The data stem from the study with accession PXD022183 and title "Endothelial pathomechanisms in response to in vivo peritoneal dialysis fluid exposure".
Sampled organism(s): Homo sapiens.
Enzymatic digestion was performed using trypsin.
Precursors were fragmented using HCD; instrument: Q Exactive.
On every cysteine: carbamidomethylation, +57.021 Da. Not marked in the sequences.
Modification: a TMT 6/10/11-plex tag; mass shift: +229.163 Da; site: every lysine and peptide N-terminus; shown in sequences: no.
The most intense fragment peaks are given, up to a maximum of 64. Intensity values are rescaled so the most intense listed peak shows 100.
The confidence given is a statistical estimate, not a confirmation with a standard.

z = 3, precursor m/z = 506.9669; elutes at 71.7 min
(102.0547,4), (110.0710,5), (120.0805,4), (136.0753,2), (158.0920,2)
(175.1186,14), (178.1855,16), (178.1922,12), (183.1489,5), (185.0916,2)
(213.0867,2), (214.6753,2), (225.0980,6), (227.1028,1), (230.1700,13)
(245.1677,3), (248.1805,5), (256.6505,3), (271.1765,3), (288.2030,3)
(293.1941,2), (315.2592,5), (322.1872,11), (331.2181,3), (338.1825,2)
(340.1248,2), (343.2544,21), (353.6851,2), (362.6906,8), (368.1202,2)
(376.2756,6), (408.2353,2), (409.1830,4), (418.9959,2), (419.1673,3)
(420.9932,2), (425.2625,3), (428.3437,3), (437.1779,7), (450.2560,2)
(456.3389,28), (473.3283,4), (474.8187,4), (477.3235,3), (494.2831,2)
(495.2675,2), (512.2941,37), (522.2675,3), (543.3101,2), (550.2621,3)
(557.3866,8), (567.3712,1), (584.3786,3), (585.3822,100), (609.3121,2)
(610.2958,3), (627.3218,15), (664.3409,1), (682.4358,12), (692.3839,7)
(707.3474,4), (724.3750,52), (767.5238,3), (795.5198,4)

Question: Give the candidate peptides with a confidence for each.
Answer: LIEPIPDSHIR
Match confidence: very high
Runners-up: none found

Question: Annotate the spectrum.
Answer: {"175.1186": "y1", "288.2030": "y2", "425.2625": "y3", "512.2941": "y4", "256.6505": "y4++", "627.3218": "y5", "724.3750": "y6", "362.6906": "y6++", "343.2544": "b1", "456.3389": "b2", "585.3822": "b3", "682.4358": "b4", "795.5198": "b5", "158.0920": "y1-NH3", "271.1765": "y2-NH3", "408.2353": "y3-NH3", "494.2831": "y4-H2O", "495.2675": "y4-NH3", "609.3121": "y5-H2O", "610.2958": "y5-NH3", "707.3474": "y6-NH3", "353.6851": "y6-H2O++", "567.3712": "b3-H2O", "315.2592": "a1", "428.3437": "a2", "557.3866": "a3", "767.5238": "a5", "185.0916": "PD-CO internal", "213.0867": "PD internal", "225.0980": "SH internal", "227.1028": "EP internal", "338.1825": "SHI internal", "340.1248": "DSH internal", "437.1779": "PDSH internal", "550.2621": "PDSHI internal", "102.0547": "immonium E", "110.0710": "immonium H", "230.1700": "tag ion"}

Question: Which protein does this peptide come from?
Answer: E3 ubiquitin-protein ligase Midline-1 (MID1, O15344), residues 161 to 171.

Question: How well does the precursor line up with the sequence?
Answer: By calculation the m/z is 506.9662, which means an error of +1.3 ppm.

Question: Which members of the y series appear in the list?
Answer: y1, y2, y3, y4, y5 and y6.